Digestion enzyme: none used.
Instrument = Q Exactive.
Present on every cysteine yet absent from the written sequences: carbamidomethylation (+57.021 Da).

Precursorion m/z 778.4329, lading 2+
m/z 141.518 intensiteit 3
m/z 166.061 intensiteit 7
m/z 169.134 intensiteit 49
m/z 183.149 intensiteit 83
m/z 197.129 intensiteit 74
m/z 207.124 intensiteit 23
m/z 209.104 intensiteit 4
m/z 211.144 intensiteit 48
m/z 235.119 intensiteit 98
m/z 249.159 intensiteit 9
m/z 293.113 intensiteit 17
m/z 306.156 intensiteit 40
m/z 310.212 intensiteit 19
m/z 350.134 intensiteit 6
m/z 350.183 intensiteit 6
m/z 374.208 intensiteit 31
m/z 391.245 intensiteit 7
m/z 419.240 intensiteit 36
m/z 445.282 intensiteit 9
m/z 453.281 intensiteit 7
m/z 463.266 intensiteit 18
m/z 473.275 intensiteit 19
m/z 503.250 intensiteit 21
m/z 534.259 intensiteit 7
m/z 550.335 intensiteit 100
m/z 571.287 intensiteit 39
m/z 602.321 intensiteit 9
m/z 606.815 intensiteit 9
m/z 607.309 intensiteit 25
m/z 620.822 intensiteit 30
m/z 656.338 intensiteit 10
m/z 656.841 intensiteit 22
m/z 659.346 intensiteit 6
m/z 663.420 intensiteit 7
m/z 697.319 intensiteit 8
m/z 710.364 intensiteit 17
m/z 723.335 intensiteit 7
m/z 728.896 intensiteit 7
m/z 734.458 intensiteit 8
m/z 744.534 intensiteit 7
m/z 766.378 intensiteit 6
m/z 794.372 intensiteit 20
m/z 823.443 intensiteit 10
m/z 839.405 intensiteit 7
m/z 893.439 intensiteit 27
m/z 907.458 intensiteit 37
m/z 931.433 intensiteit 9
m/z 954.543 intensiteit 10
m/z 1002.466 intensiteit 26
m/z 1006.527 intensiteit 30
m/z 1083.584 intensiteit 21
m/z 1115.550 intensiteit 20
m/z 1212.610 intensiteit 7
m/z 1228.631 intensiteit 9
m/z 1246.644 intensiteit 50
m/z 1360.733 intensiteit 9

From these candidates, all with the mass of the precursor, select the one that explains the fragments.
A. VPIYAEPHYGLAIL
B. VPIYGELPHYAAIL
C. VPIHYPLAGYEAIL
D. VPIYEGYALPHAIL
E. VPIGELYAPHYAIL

Select D (VPIYEGYALPHAIL).

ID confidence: very high, 99%
Labelled peaks:
169.134  a2
197.129  b2
306.156  PHA internal
310.212  b3
350.134  YEG internal
374.208  PIY internal
419.240  ALPH internal
445.282  a4
453.281  y4
473.275  b4
503.250  PIYE internal
550.335  y5
602.321  b5
620.822  b11++
656.338  b12++
659.346  b6
663.420  y6
723.335  PIYEGY internal
728.896  y13++
734.458  y7
893.439  b8
954.543  y9
1006.527  b9
1083.584  y10
1228.631  y11-H2O
1246.644  y11